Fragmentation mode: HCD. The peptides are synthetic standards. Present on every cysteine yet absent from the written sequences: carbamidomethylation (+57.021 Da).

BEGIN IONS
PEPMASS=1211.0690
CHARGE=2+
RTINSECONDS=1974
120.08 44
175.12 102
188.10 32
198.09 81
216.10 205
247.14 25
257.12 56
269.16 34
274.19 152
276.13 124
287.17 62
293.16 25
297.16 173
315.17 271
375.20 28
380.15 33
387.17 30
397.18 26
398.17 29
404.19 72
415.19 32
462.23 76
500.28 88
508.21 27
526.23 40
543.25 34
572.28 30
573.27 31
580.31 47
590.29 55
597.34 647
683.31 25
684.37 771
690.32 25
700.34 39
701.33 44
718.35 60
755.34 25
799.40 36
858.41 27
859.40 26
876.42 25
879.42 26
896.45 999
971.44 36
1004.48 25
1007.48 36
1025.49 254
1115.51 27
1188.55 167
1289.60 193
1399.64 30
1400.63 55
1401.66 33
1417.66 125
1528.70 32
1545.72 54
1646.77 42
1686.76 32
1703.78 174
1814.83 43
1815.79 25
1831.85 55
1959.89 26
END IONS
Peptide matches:
- NTVFQQGTQQTYEPDSPPEVR	very strong, 99%
Matched intensity: 93%; Bond coverage: 18 of 20
Ions assigned: y8+ 896.45, y6+ 684.37, y5+ 597.34, b3+ 315.17, y9+ 1025.49, b2+ 216.10, y11+ 1289.60, y15+ 1703.78, b3-H2O+ 297.16, y10+ 1188.55, y2+ 274.19, y12+ 1417.66, int FQ 276.13, y1+ 175.12, y4+ 500.28, b2-H2O+ 198.09, b4+ 462.23, int FQQ 404.19, a3+ 287.17, b6+ 718.35, int QQ 257.12, y16+ 1831.85, y12-NH3+ 1400.63, b5+ 590.29, y13+ 1545.72, y5-NH3+ 580.31, imm F 120.08, b6-NH3+ 701.33, y16-NH3+ 1814.83, y14+ 1646.77, b6-H2O+ 700.34, y7+ 799.40, y9-H2O+ 1007.48, y17-H2O++ 971.44, a2+ 188.10, y15-NH3+ 1686.76, y13-NH3+ 1528.70, int QQGT 415.19, b5-NH3+ 573.27, b5-H2O+ 572.28, y12-H2O+ 1399.64, int VFQ 375.20, b10-NH3+ 1115.51, b8-H2O+ 858.41, y17+ 1959.89, b8-NH3+ 859.40, y8-NH3+ 879.42, b9+ 1004.48, b8+ 876.42, int VF 247.14